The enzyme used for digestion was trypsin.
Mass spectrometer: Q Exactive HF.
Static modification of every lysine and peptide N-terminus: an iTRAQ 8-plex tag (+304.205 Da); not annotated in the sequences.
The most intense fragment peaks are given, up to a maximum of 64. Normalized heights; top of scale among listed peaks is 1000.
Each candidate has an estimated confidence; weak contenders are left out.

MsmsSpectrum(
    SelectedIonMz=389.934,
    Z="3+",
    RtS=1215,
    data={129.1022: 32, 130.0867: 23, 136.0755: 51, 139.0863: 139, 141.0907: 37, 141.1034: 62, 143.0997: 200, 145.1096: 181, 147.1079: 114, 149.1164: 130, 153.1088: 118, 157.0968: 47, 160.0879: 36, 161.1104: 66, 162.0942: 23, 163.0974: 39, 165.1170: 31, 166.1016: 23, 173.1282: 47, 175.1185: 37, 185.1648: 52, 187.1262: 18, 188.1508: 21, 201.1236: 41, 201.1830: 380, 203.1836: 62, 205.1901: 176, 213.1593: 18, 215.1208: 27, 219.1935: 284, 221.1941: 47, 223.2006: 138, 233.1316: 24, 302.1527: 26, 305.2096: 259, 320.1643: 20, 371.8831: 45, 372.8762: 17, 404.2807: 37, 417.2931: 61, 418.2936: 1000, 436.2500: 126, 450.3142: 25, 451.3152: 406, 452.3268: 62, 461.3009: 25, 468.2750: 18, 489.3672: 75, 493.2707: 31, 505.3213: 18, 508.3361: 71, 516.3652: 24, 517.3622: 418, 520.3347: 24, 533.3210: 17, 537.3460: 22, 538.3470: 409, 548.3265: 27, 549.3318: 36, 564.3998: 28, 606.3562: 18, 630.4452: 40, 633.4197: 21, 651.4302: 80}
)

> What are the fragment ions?
418.2936 [b1], 517.3622 [b2], 538.3470 [y4], 305.2096 [tag ion], 651.4302 [y5], 489.3672 [a2], 630.4452 [b3], 175.1185 [y1], 520.3347 [y4-H2O]

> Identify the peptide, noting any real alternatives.
IVLHLLR
P(correct): 0.85
Could also be: something else (confidence 0.15)

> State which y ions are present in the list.
y1, y4 and y5.

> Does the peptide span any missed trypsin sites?
No missed sites.

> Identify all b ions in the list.
b1, b2 and b3.